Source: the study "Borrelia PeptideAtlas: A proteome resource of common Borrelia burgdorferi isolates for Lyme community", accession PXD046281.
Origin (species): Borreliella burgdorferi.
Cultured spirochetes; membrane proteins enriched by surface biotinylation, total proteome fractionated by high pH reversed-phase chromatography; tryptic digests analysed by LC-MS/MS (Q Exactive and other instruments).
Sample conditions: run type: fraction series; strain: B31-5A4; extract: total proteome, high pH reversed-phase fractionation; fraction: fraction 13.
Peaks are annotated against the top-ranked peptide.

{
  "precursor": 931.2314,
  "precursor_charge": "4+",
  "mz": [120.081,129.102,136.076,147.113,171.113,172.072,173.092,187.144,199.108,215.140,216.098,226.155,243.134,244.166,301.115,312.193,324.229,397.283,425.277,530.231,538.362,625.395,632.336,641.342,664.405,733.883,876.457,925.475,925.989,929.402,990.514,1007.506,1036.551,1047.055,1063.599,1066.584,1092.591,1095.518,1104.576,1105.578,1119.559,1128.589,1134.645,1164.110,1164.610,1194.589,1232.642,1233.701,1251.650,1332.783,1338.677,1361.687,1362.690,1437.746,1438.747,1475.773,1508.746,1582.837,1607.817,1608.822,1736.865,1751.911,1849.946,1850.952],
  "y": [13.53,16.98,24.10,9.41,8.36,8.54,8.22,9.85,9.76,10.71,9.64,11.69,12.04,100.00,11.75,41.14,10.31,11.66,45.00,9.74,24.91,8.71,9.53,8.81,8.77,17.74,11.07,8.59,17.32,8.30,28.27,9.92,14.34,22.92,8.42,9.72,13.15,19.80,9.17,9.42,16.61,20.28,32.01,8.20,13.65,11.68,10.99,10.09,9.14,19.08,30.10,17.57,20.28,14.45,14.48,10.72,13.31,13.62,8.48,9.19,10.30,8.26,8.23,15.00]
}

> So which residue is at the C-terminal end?
It is lysine (K).

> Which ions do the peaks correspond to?
244.166: y2; 425.277: b4; 312.193: b3; 1338.677: y11; 990.514: y17++; 538.362: b5; 136.076: Y immonium; 1047.055: y18++; 1128.589: y19++; 925.989: y16++; 129.102: y1-H2O; 1438.747: y12 iso1; 1437.746: y12; 1164.610: y20++ iso1; 120.081: F immonium; 243.134: internal LE; 301.115: internal EGN; 226.155: y2-H2O; 397.283: a4; 876.457: y15++; 215.140: internal LE-CO; 324.229: internal PLI; 199.108: b2; 1066.584: b11; 216.098: internal NT; 1105.578: y9 iso1; 147.113: y1; 1104.576: y9; 1251.650: y10; 664.405: b7-H2O; 625.395: b6; 172.072: internal GN; 171.113: a2; 1751.911: y15; 1164.110: y20++

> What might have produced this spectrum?
TPLIISGPTEGNTNAYLEVNSLVSFLKEC[Carbamidomethyl]SKDPK 0.99

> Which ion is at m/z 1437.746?
m/z 1437.746 is y12: the last 12 residues (VSFLKECSKDPK), charge 1+.

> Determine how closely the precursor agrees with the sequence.
The theoretical m/z is 931.2303, which gives an error of +1.2 ppm.

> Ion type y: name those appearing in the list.
y1, y2, y9, y10, y11, y12, y15, y16, y17, y18, y19 and y20.

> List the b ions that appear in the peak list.
b2, b3, b4, b5, b6 and b11.